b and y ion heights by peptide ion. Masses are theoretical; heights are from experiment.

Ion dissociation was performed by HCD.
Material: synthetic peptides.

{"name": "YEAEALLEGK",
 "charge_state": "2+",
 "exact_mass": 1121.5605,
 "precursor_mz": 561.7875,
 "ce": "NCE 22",
 "peakList": [[204.13,7.0,"y2"],[293.11,70.0,"b2"],[333.18,6.0,"y3"],[364.15,11.0,"b3"],[415.73,1.0,"y8^2"],[446.26,8.0,"y4"],[493.19,6.0,"b4"],[559.34,8.0,"y5"],[564.23,2.0,"b5"],[630.38,15.0,"y6"],[677.31,3.0,"b6"],[759.42,16.0,"y7"],[790.40,2.0,"b7"],[830.46,100.0,"y8"],[919.44,2.0,"b8"],[959.50,11.0,"y9"]]}

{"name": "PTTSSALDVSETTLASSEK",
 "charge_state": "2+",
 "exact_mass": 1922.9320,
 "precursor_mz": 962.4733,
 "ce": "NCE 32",
 "peakList": [[147.11,10.0,"y1"],[199.11,42.0,"b2"],[276.16,7.0,"y2"],[300.16,25.0,"b3"],[363.19,22.0,"y3"],[387.19,23.0,"b4"],[450.22,55.0,"y4"],[474.22,16.0,"b5"],[521.26,51.0,"y5"],[545.26,26.0,"b6"],[634.34,22.0,"y6"],[658.34,20.0,"b7"],[735.39,21.0,"y7"],[773.37,45.0,"b8"],[836.44,36.0,"y8"],[872.44,18.0,"b9"],[959.47,3.0,"b10"],[965.48,21.0,"y9"],[1052.51,100.0,"y10"],[1151.58,49.0,"y11"],[1266.61,69.0,"y12"],[1379.69,39.0,"y13"],[1450.73,24.0,"y14"],[1537.76,11.0,"y15"],[1624.79,9.0,"y16"],[1725.84,3.0,"y17"]]}

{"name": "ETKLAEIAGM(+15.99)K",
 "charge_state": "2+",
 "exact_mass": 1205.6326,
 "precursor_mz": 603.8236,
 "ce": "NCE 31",
 "peakList": [[147.11,17.0,"y1"],[231.10,7.0,"b2"],[294.15,9.0,"y2"],[351.17,31.0,"y3"],[359.19,8.0,"b3"],[422.21,30.0,"y4"],[472.28,21.0,"b4"],[488.78,49.0,"y9^2"],[535.29,25.0,"y5"],[539.30,17.0,"y10^2"],[543.31,10.0,"b5"],[664.33,33.0,"y6"],[735.37,100.0,"y7"],[785.44,16.0,"b7"],[848.45,72.0,"y8"],[976.55,14.0,"y9"]]}

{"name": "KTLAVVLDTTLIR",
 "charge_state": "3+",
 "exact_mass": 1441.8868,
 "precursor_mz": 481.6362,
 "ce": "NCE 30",
 "peakList": [[175.12,26.0,"y1"],[288.20,21.0,"y2"],[302.19,3.0,"y5^2"],[401.29,39.0,"y3"],[414.27,13.0,"b4"],[502.33,45.0,"y4"],[513.34,86.0,"b5"],[603.38,66.0,"y5"],[612.41,100.0,"b6"],[718.41,90.0,"y6"],[725.49,11.0,"b7"],[831.49,39.0,"y7"],[840.52,12.0,"b8"]]}

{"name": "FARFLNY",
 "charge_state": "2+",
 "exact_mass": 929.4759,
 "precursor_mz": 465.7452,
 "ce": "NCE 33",
 "peakList": [[182.08,28.0,"y1"],[296.12,5.0,"y2"],[375.21,19.0,"b3"],[522.28,100.0,"b4"],[635.37,34.0,"b5"],[749.41,32.0,"b6"]]}

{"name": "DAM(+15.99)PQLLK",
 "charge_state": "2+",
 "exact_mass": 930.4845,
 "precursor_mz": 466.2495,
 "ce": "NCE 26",
 "peakList": [[147.11,7.0,"y1"],[187.07,12.0,"b2"],[260.20,4.0,"y2"],[299.70,1.0,"y5^2"],[334.11,24.0,"b3"],[373.22,23.0,"y6^2"],[373.28,5.0,"y3"],[408.74,2.0,"y7^2"],[501.34,2.0,"y4"],[598.39,100.0,"y5"],[672.30,2.0,"b6"],[745.43,17.0,"y6"],[785.39,1.0,"b7"]]}

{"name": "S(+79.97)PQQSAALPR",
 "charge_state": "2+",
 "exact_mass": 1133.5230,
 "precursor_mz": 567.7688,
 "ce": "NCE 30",
 "peakList": [[175.12,5.0,"y1"],[265.06,1.0,"b2"],[272.17,14.0,"y2"],[385.26,6.0,"y3"],[393.12,5.0,"b3"],[435.74,2.0,"y8^2"],[456.29,9.0,"y4"],[484.27,12.0,"y9^2"],[527.33,9.0,"y5"],[614.36,28.0,"y6"],[742.42,100.0,"y7"],[870.48,8.0,"y8"]]}

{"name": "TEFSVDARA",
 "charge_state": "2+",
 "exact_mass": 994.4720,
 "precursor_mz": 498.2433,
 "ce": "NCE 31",
 "peakList": [[231.10,52.0,"b2"],[246.16,4.0,"y2"],[317.19,36.0,"y3"],[378.17,3.0,"b3"],[383.20,2.0,"y7^2"],[432.22,18.0,"y4"],[531.29,15.0,"y5"],[618.32,52.0,"y6"],[765.39,100.0,"y7"],[894.43,4.0,"y8"]]}

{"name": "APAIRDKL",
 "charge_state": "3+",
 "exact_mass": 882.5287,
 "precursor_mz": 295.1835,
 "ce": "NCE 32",
 "peakList": [[132.10,20.0,"y1"],[169.10,28.0,"b2"],[260.20,9.0,"y2"],[266.17,3.0,"y4^2"],[322.71,4.0,"y5^2"],[358.23,17.0,"y6^2"],[375.22,7.0,"y3"],[406.75,2.0,"y7^2"],[531.32,44.0,"y4"],[644.41,46.0,"y5"],[715.45,100.0,"y6"]]}

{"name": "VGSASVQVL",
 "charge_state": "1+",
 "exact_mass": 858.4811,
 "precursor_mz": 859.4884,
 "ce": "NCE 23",
 "peakList": [[132.10,2.0,"y1"],[315.17,9.0,"b4"],[359.23,23.0,"y3"],[402.20,10.0,"b5"],[458.30,7.0,"y4"],[501.27,28.0,"b6"],[545.33,5.0,"y5"],[616.37,2.0,"y6"],[629.33,68.0,"b7"],[703.40,3.0,"y7"],[728.39,100.0,"b8"],[760.42,1.0,"y8"]]}

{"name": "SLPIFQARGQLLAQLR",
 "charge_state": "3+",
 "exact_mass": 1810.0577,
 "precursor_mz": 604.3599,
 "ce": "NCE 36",
 "peakList": [[175.12,18.0,"y1"],[201.12,9.0,"b2"],[288.20,1.0,"y2"],[416.26,1.0,"y3"],[487.30,6.0,"y4"],[527.83,2.0,"y9^2"],[563.35,9.0,"y10^2"],[600.38,4.0,"y5"],[627.38,15.0,"y11^2"],[700.91,100.0,"y12^2"],[713.47,1.0,"y6"],[757.45,36.0,"y13^2"],[805.98,58.0,"y14^2"],[898.55,7.0,"y8"]]}

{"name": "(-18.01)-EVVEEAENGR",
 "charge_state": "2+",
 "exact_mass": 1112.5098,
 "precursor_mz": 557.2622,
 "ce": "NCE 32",
 "peakList": [[175.12,59.0,"y1"],[211.11,6.0,"b2"],[232.14,12.0,"y2"],[273.64,4.0,"y5^2"],[310.18,39.0,"b3"],[346.18,38.0,"y3"],[439.22,12.0,"b4"],[452.21,3.0,"y8^2"],[475.23,45.0,"y4"],[546.26,100.0,"y5"],[568.26,6.0,"b5"],[675.31,92.0,"y6"],[768.34,4.0,"b7"],[804.35,67.0,"y7"],[903.42,3.0,"y8"]]}

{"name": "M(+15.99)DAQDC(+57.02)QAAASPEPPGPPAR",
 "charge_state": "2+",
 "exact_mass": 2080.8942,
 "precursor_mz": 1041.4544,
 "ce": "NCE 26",
 "peakList": [[175.12,3.0,"y1"],[263.07,8.0,"b2"],[334.11,10.0,"b3"],[343.21,2.0,"y3"],[440.26,11.0,"y4"],[462.17,10.0,"b4"],[497.28,3.0,"y5"],[577.19,11.0,"b5"],[594.34,9.0,"y6"],[691.39,100.0,"y7"],[737.22,5.0,"b6"],[820.43,3.0,"y8"],[865.28,8.0,"b7"],[874.90,3.0,"y17^2"],[910.42,2.0,"y18^2"],[917.48,84.0,"y9"],[936.32,17.0,"b8"],[1004.52,74.0,"y10"],[1007.36,17.0,"b9"],[1075.55,44.0,"y11"],[1078.39,21.0,"b10"],[1146.59,40.0,"y12"],[1165.42,18.0,"b11"],[1217.63,27.0,"y13"],[1345.69,9.0,"y14"],[1391.52,13.0,"b13"],[1505.72,10.0,"y15"],[1620.74,13.0,"y16"],[1748.80,3.0,"y17"]]}

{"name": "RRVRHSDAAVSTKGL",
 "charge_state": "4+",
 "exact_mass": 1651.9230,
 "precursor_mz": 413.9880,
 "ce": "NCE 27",
 "peakList": [[132.10,8.0,"y1"],[189.12,18.0,"y2"],[253.15,4.0,"y5^2"],[284.69,2.0,"b4^2"],[302.69,3.0,"y6^2"],[303.17,83.0,"b7^3"],[317.22,15.0,"y3"],[326.85,23.0,"b8^3"],[350.53,55.0,"b9^3"],[383.55,21.0,"b10^3"],[396.74,2.0,"b6^2"],[412.56,13.0,"b11^3"],[414.56,2.0,"y12^3"],[418.27,11.0,"y4"],[431.24,1.0,"y9^2"],[446.24,8.0,"b12^3"],[454.25,13.0,"b7^2"],[488.94,8.0,"b13^3"],[489.77,20.0,"b8^2"],[505.30,53.0,"y5"],[507.95,5.0,"b14^3"],[525.29,100.0,"b9^2"],[574.82,18.0,"b10^2"],[604.37,13.0,"y6"],[618.34,4.0,"b11^2"],[668.86,2.0,"b12^2"],[675.40,3.0,"y7"],[746.44,6.0,"y8"]]}